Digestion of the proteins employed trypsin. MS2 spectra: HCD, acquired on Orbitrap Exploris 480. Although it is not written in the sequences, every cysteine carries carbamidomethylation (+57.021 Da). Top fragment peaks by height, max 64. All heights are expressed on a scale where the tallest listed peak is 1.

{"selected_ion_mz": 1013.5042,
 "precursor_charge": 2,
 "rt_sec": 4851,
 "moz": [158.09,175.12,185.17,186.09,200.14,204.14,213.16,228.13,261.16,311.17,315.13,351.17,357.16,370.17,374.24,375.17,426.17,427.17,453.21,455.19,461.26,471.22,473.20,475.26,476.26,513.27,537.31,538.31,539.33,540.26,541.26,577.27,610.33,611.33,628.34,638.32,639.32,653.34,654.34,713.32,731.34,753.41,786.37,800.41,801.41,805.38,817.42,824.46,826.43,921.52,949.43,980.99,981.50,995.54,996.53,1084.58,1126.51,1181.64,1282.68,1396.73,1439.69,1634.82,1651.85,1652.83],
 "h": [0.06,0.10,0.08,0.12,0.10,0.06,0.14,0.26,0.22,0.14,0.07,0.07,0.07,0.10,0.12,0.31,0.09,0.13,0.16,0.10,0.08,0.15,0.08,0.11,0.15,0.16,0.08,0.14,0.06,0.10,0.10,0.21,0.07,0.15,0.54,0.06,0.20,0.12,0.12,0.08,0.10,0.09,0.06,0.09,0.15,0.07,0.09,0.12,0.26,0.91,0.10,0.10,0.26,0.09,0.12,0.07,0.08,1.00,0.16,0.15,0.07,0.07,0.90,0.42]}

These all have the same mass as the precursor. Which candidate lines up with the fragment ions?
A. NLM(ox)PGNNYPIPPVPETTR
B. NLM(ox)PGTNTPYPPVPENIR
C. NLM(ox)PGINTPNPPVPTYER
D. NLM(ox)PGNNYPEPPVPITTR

NLM(ox)PGTNTPYPPVPENIR, candidate B. Matched b and y ions stand at 5 for A, 12 for B, 5 for C and 6 for D.

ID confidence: secure
Peak labels: y_1-NH3 at 158.09; y_1 at 175.12; a_2 at 200.14; b_2 at 228.13; b_3-CH4SO at 311.17; b_3-H2O at 357.16; internal PGTN at 370.17; b_3 at 375.17; internal PGTNT at 471.22; y_5-H2O at 610.33; y_5 at 628.34; y_15-H2O++ at 817.42; y_7 at 824.46; y_15++ at 826.43; y_8 at 921.52; y_9 at 1084.58; y_10 at 1181.64; y_11 at 1282.68; y_12 at 1396.73; y_15-NH3 at 1634.82; y_15 at 1651.85